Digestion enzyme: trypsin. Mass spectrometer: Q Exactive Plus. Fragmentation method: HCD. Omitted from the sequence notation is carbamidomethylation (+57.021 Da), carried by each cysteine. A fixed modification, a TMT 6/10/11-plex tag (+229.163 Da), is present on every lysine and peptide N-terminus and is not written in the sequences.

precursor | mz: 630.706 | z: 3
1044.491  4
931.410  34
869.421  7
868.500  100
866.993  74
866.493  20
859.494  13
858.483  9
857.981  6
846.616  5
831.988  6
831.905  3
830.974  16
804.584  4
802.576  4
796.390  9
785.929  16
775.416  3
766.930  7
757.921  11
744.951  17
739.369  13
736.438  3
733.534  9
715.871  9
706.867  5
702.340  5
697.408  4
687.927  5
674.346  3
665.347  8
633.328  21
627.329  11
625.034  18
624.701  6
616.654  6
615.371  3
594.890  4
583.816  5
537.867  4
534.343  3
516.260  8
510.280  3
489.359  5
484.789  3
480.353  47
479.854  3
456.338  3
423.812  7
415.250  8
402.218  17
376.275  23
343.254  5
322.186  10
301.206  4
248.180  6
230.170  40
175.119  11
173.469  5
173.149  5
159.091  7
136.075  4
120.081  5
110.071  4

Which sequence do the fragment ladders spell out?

A precursor at m/z 630.706 with charge 3+ means a neutral mass of 1889.096 Da.

y fragments, read from the C-terminus, starting with one water and one proton (19.018):
y1 376.275: +357.257 = K(+229.16)
y2 733.534: +357.259 = K(+229.16)
y3 846.616: +113.082 = L/I
The gap from the last y ion to the whole peptide (MH+) is 1043.49, which corresponds to an open gap

In the b series, reading runs from the N-terminus and begins at a proton (1.007):
b2 402.218: +401.211 = possibly D + G, after taking off the terminal +229.16 (order not shown)
b3 516.260: +114.042 = N
b4 702.340: +186.080 = W
b6 931.410: +229.070 = possibly D + N (order not shown)
b7 1044.491: +113.081 = L/I
From: last b ion; to: whole peptide (MH+ - H2O); difference: 827.60 = an open gap

What the steps support is (401.211 Da)NW(229.070 Da)LLKK; they leave the rest open. I and L are not distinguished.

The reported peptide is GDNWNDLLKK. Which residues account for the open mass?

401.211 = [+229.1629]-GD (calculated 401.211)
229.070 = ND (calculated 229.070)
Peptide mass: 1889.098 Da (calculated).

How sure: 99%
Fragment assignments: y4(2+) (480.35), cleaved tag (230.17), b6 (931.41), y1 (376.28), p-17(3+) (625.03), b2 (402.22), y8(2+) (744.95), b9(2+) (757.92), y2 (733.53), b3 (516.26), W immonium (159.09), y3(2+) (423.81), p-18(3+) (624.70), y7(2+) (687.93), y3 (846.62), b4 (702.34), y6(2+) (594.89), y5(2+) (537.87), b7 (1044.49), a4 (674.35), y8-17(2+) (736.44)